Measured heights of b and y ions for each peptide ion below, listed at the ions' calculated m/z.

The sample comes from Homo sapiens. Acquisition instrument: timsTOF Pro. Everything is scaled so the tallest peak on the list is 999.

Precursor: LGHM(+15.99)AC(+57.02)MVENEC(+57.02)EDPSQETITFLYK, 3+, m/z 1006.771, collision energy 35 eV
-----
peak(310.176, 999) = y2
peak(423.260, 379) = y3
peak(570.329, 379) = y4
peak(663.851, 525) = y11 2+
peak(671.376, 360) = y5
peak(686.275, 365) = b6
peak(724.775, 554) = b12 2+
peak(789.296, 426) = b13 2+
peak(817.315, 559) = b7
peak(846.810, 407) = b14 2+
peak(865.901, 402) = y14 2+
peak(885.508, 166) = y7
peak(916.384, 213) = b8
peak(1002.881, 507) = b17 2+
peak(1014.551, 303) = y8
peak(1051.965, 379) = y17 2+
peak(1174.469, 208) = b20 2+
peak(1326.694, 90) = y11
peak(1441.721, 213) = y12
-----

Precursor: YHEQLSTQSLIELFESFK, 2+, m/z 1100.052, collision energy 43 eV
-----
peak(301.130, 999) = b2
peak(381.213, 440) = y3
peak(430.172, 545) = b3
peak(510.256, 713) = y4
peak(558.231, 251) = b4
peak(657.324, 391) = y5
peak(671.315, 440) = b5
peak(758.347, 601) = b6
peak(770.408, 475) = y6
peak(859.394, 705) = b7
peak(899.451, 140) = y7
peak(987.453, 370) = b8
peak(1012.535, 524) = y8
peak(1074.485, 321) = b9
peak(1528.789, 412) = y13
-----

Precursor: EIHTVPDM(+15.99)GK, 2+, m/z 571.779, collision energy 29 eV
-----
peak(351.170, 999) = y3
peak(380.193, 622) = b3
peak(481.241, 631) = b4
peak(563.249, 762) = y5
peak(580.309, 780) = b5
peak(662.318, 570) = y6
peak(763.365, 798) = y7
peak(900.424, 175) = y8
-----

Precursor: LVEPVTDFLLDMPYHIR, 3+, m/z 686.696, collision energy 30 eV
-----
peak(213.160, 455) = b2
peak(342.202, 999) = b3
peak(343.193, 593) = y5 2+
peak(408.713, 459) = y6 2+
peak(425.262, 361) = y3
peak(439.255, 352) = b4
peak(522.768, 526) = y8 2+
peak(538.324, 192) = b5
peak(579.310, 334) = y9 2+
peak(588.325, 125) = y4
peak(685.378, 535) = y5
peak(710.358, 464) = y11 2+
peak(760.882, 490) = y12 2+
peak(810.416, 285) = y13 2+
peak(816.419, 223) = y6
peak(858.943, 459) = y14 2+
peak(901.467, 120) = b8
peak(923.464, 629) = y15 2+
peak(931.445, 223) = y7
peak(972.998, 602) = y16 2+
peak(1014.551, 388) = b9
peak(1044.530, 259) = y8
peak(1127.635, 294) = b10
peak(1157.614, 94) = y9
peak(1242.662, 455) = b11
peak(1419.709, 89) = y11
-----

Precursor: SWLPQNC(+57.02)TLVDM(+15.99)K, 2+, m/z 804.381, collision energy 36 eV
-----
peak(274.119, 970) = b2
peak(294.148, 999) = y2
peak(387.203, 454) = b3
peak(409.175, 196) = y3
peak(508.244, 291) = y4
peak(621.328, 330) = y5
peak(722.375, 253) = y6
peak(726.357, 574) = b6
peak(882.406, 201) = y7
peak(996.449, 263) = y8
peak(1100.519, 43) = b9
peak(1124.507, 291) = y9
peak(1221.560, 454) = y10
-----

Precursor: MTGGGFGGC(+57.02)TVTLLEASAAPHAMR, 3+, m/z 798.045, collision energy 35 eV
-----
peak(608.250, 513) = b7
peak(611.308, 633) = y5
peak(665.271, 513) = b8
peak(682.345, 253) = y6
peak(753.382, 999) = y7
peak(784.417, 563) = y15 2+
peak(840.414, 77) = y8
peak(911.452, 436) = y9
peak(921.453, 830) = y18 2+
peak(926.349, 324) = b10
peak(1080.520, 704) = y22 2+
peak(1266.662, 478) = y12
-----

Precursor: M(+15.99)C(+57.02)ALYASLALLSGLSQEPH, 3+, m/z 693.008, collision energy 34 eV
-----
peak(253.130, 553) = y2
peak(308.073, 541) = b2
peak(382.172, 470) = y3
peak(484.246, 541) = y9 2+
peak(492.194, 357) = b4
peak(597.263, 600) = y5
peak(655.258, 380) = b5
peak(710.347, 654) = y6
peak(726.295, 535) = b6
peak(767.368, 553) = y7
peak(813.327, 399) = b7
peak(854.400, 999) = y8
peak(967.484, 434) = y9
peak(997.448, 553) = b9
peak(1080.568, 452) = y10
peak(1110.532, 137) = b10
peak(1151.605, 184) = y11
-----

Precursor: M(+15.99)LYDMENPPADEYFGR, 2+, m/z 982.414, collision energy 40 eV
-----
peak(539.217, 722) = b4
peak(542.272, 772) = y4
peak(671.315, 588) = y5
peak(786.342, 411) = y6
peak(799.300, 991) = b6
peak(857.379, 772) = y7
peak(913.343, 999) = b7
peak(954.432, 403) = y8
peak(1010.396, 646) = b8
peak(1051.484, 596) = y9
-----